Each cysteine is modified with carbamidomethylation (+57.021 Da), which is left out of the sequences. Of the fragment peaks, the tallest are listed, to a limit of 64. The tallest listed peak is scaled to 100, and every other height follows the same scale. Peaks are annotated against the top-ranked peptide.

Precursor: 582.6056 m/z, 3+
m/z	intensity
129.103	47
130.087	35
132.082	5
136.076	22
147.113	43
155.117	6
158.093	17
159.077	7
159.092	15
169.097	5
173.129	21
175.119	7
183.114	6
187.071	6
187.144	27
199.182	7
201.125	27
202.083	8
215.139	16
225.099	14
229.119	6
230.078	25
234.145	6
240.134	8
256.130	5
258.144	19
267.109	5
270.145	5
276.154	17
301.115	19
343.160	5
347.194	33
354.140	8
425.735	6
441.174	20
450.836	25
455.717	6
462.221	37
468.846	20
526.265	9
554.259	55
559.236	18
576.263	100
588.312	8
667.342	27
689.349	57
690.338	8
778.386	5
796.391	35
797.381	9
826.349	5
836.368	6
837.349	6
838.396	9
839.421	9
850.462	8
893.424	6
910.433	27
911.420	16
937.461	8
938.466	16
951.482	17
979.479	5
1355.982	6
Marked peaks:
| m/z | ion |
|---|---|
| 147.113 | y1 +K |
| 276.154 | y2 +E |
| 347.194 | y3 +A |
| 462.221 | y4 +D |
| 576.263 | y5 +N |
| 689.349 | y6 +I |
| 201.125 | b2 +LS |
| 554.259 | b5 +SHE |
| 667.342 | b6 +I |
| 796.391 | b7 +E |
| 910.433 | b8 +N |
| 455.717 | b8²⁺ |
| 129.103 | y1-H2O |
| 130.087 | y1-NH3 |
| 258.144 | y2-H2O |
| 559.236 | y5-NH3 |
| 183.114 | b2-H2O |
| 270.145 | b3-H2O |
| 173.129 | a2 |
| 526.265 | a5 |
| 159.077 | int DA-CO |
| 187.071 | int DA |
| 202.083 | int ND-CO |
| 225.099 | int SH |
| 230.078 | int ND |
| 267.109 | int HE |
| 301.115 | int NDA |
| 343.160 | int IND |
| 354.140 | int SHE |
| 441.174 | int SSHE |
What it could be:
  LSSHEIENM(+15.99)INDAEK (confidence 0.99)
Modifications: oxidation on M9
Elemental formula: C71H116N20O29S
Calculated monoisotopic mass: 1744.7938 Da
Precursor mass error: +0.7 ppm
Explained intensity: 68%
Measured neutral mass: 1744.795 Da
Order taken from the database: L1-S2, S3-E5

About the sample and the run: Organism: Verticillium dahliae JR2. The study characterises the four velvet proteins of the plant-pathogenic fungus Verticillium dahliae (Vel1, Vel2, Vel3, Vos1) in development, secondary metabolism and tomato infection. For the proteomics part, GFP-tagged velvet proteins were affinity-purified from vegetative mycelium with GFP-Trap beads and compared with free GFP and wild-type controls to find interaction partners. Experimental condition: strain: JR2; material: mycelium; medium: potato dextrose medium; time: 72 h growth; extract: GFP-Trap affinity pull-down. Enzymatic digestion was performed using trypsin. Note that the instrument was Q Exactive HF. Charge deconvolution was applied to those fragments whose charge was readable.